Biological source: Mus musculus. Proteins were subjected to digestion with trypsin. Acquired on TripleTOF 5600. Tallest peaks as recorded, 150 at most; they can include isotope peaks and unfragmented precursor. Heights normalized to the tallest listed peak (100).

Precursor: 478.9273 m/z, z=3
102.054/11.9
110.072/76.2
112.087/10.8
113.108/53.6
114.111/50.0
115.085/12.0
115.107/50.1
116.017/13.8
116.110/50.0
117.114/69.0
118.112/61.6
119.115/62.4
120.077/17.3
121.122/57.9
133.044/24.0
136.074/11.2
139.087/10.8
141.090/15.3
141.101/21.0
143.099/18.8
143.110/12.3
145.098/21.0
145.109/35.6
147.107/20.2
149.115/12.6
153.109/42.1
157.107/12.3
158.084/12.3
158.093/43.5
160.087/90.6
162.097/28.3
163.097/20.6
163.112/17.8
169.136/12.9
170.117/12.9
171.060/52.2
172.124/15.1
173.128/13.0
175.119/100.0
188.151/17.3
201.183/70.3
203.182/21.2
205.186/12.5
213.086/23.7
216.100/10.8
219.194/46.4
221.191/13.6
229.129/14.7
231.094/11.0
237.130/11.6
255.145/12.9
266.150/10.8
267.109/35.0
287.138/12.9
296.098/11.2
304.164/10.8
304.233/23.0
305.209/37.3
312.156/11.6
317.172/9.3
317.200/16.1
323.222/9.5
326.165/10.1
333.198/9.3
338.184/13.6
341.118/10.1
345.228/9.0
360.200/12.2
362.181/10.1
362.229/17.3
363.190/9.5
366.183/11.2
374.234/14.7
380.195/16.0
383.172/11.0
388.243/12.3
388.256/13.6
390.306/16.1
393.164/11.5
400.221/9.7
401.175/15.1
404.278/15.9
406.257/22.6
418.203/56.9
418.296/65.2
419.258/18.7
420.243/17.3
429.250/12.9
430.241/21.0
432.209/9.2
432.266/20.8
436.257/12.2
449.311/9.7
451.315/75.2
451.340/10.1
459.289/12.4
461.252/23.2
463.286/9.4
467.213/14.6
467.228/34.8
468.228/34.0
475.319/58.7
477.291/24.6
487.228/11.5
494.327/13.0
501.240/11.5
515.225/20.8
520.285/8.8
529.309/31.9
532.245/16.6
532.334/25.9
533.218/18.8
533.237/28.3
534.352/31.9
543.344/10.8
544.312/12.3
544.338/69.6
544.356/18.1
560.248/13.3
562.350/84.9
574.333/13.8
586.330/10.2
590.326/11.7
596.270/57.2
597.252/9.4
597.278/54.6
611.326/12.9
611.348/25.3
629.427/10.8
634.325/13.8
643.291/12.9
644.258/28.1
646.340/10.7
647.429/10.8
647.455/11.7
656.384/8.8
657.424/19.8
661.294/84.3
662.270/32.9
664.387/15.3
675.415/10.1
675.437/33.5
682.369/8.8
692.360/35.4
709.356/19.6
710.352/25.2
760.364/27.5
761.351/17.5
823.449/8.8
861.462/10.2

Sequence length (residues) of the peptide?
10 residues.

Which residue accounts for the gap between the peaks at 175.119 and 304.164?
The separation is 129.045, consistent with glutamate (E) at residue mass 129.043.

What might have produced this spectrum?
[iTRAQ8plex]-LGSLVENNER (confidence 0.90)

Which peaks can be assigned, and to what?
- immonium E, 102.05
- immonium R-NH3, 112.09
- reporter, 113.11
- reporter, 114.11
- reporter, 115.11
- reporter, 116.11
- reporter, 117.11
- reporter, 118.11
- reporter, 119.12
- reporter, 121.12
- y1-H2O, 157.11
- y1-NH3, 158.09
- y1, 175.12
- y2-NH3, 287.14
- y2, 304.16
- a1, 390.31
- y3-NH3, 401.18
- y3, 418.20
- b1, 418.30
- b2, 475.32
- y4-NH3, 515.23
- y4, 532.25
- a3, 534.35
- b3-H2O, 544.34
- b3, 562.35
- y5-H2O, 643.29
- y5-NH3, 644.26
- b4-H2O, 657.42
- y5, 661.29
- b4, 675.44
- y6, 760.36

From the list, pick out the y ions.
y1, y2, y3, y4, y5 and y6.

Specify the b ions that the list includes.
b1, b2, b3 and b4.